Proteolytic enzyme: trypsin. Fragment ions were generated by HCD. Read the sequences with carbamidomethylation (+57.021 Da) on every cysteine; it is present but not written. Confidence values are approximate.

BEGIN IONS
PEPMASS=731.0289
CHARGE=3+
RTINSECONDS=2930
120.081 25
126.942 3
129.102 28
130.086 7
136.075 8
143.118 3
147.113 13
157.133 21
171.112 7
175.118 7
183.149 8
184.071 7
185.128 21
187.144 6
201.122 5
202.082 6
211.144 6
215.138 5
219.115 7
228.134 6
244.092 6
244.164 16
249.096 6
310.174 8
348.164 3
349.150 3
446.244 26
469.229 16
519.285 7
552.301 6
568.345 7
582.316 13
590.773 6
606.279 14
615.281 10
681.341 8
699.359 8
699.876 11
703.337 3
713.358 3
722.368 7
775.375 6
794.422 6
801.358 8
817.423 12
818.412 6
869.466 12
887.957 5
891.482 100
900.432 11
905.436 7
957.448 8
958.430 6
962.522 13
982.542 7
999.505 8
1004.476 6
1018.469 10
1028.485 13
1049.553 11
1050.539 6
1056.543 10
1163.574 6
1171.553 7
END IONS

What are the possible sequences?
* LAEDKDEVGANSAPLEEIYK (very strong, 99%)

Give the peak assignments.
- 147.113: y1
- 310.174: y2
- 552.301: y4
- 681.341: y5
- 794.422: y6
- 891.482: y7
- 446.244: y7^2
- 962.522: y8
- 1049.553: y9
- 1163.574: y10
- 185.128: b2
- 801.358: b7
- 900.432: b8
- 957.448: b9
- 1028.485: b10
- 615.281: b12^2
- 129.102: y1-18
- 130.086: y1-17
- 606.279: b12-18^2
- 157.133: a2
- 183.149: internal-PL-28
- 184.071: internal-NS-18
- 202.082: internal-NS
- 211.144: internal-PL
- 228.134: internal-VGA
- 469.229: internal-PLEE
- 136.075: Imm-Y

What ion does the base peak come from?
At m/z 891.482: y7, corresponding to the last 7 residues (PLEEIYK), charge 1+.